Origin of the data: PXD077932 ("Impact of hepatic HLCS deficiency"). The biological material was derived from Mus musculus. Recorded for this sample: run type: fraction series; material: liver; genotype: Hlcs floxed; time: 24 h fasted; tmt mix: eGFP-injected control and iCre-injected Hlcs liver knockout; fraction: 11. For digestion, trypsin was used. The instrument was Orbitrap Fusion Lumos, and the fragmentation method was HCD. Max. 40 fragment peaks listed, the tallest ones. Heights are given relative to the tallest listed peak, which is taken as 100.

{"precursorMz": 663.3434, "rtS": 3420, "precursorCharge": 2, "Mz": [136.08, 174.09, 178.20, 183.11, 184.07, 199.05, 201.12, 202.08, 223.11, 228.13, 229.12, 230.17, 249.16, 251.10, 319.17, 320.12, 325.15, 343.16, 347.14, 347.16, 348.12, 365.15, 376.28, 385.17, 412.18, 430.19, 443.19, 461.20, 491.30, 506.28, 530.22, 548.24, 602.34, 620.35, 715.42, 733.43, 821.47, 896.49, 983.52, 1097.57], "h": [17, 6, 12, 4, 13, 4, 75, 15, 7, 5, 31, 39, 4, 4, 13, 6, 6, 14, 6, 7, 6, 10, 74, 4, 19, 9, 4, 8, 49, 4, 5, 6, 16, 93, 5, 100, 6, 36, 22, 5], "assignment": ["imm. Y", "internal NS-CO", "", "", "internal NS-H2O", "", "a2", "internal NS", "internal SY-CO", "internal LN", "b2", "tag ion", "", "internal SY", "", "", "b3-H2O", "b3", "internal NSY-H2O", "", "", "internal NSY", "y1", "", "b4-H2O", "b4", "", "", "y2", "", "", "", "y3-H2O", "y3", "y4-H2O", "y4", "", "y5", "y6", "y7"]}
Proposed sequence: DLNSYLEDK(+229.16)
ID confidence: very high, 99%
Calculated monoisotopic mass: 1324.6714 Da | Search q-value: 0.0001 | Organism: Mus musculus | Measured neutral mass: 1324.672 Da